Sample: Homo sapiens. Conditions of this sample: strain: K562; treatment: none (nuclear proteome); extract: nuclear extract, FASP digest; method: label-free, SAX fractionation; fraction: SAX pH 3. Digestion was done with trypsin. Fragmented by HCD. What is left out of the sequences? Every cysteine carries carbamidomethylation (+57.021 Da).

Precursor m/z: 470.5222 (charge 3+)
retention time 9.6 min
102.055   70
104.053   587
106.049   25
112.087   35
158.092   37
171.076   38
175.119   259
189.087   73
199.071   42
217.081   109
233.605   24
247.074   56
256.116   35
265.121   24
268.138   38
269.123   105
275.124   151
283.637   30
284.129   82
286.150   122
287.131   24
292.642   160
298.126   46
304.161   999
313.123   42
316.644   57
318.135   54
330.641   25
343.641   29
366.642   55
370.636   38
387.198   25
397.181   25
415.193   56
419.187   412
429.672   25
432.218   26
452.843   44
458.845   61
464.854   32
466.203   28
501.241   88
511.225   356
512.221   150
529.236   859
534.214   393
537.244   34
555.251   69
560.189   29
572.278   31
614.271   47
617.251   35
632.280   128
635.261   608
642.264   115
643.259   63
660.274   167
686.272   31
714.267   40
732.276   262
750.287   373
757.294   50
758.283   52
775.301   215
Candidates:
- ERENMDTDDER [strong, 90%]
Molecular formula: C52H84N18O26S
Error: -5.5 ppm
Explained intensity: 83%
Bond coverage: 9 of 10
Protein: 60S ribosomal export protein NMD3 (NMD3, Q96D46)
Residues: 427-437
Protein's organism: Homo sapiens
Precursor neutral mass: 1408.545 Da
Residues whose order the peaks leave open: E1-R2
Fragment ions:
304.161,y2
529.236,b4
635.261,y5
104.053,Imm-M
419.187,y3
534.214,y4
750.287,y6
511.225,b4-18
732.276,y6-18
175.119,y1
775.301,b6
660.274,b5
632.280,a5
286.150,b2
642.264,b5-18
217.081,DT internal
269.123,b2-17
501.241,a4
189.087,DT-28 internal
102.055,a1
247.074,MD internal
415.193,b3
366.642,y6-18(2+)
318.135,y5(2+)
758.283,b6-17
757.294,b6-18
199.071,DT-18 internal
268.138,b2-18
158.092,y1-17
617.251,y5-18
112.087,Imm-R-17
256.116,b4-18(2+)
397.181,b3-18
330.641,b5(2+)
429.672,b7-18(2+)
387.198,a3
287.131,y2-17
265.121,b4(2+)